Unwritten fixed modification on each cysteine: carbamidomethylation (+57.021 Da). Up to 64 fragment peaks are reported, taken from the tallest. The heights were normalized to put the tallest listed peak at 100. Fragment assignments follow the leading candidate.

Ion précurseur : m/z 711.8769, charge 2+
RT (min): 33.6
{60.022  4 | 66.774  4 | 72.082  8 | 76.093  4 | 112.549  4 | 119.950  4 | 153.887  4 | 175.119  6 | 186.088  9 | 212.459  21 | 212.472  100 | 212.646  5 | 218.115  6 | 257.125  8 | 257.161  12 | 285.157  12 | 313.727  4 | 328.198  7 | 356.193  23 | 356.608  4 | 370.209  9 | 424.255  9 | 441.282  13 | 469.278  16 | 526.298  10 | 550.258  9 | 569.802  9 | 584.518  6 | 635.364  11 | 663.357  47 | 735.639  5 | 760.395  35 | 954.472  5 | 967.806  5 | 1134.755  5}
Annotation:
  175.119 y1+ +R
  550.258 y6+
  954.472 y10+
  569.802 y12++ +AL
  186.088 b3+ +GGA
  285.157 b4+ +V
  356.193 b5+ +A
  469.278 b6+ +L
  526.298 b7+ +G
  663.357 b8+ +H
  257.161 a4+
  328.198 a5+
  441.282 a6+
  635.364 a8+
  72.082 imm(V)
Sequences that fit:
- GGAVALGHPIGSSGSR: 0.99
PTMs: none; Elemental formula: C59H99N21O20; Theoretical neutral mass: 1421.7375 Da; Error: +1.2 ppm; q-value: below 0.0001; Organism: Cryptococcus neoformans; Order not shown by the fragments: G1-A3, P9-I10, G11-S15

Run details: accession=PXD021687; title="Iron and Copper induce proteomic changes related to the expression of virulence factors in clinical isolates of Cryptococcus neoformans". Organism of origin: Cryptococcus neoformans VNI. The protease here was trypsin. Instrument of acquisition: Q Exactive HF.